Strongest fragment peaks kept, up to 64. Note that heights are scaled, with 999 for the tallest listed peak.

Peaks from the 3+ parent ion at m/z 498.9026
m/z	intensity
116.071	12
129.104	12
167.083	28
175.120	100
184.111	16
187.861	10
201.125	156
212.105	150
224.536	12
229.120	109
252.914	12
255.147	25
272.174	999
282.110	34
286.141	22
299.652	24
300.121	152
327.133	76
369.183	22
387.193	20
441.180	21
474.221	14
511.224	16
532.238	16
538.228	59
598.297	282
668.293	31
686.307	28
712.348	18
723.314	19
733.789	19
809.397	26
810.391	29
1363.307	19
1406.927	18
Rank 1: VEGTPSDPNPNDPR (firm)
Chemical formula: C61H95N19O25
Monoisotopic mass: 1493.6746 Da
Explained intensity: 90%
Organism: Homo sapiens
Measured neutral mass: 1493.686 Da
Residues the ladder does not order: V1-E2, P5-D7, P10-D12
Identified fragments:
y1 175.120
int(PN-CO) 184.111
a2 201.125
int(PN) 212.105
b2 229.120
y2-NH3 255.147
y2 272.174
int(PSD-H2O) 282.110
b3 286.141
y5²⁺ 299.652
int(PSD) 300.121
int(DPN) 327.133
b4-H2O 369.183
b4 387.193
int(PNPND) 538.228
y5 598.297
b7-H2O 668.293
b7 686.307
y6 712.348
y7 809.397

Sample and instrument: The specimen is from Homo sapiens. Proteins were subjected to digestion with trypsin. MS2 fragmentation method: HCD.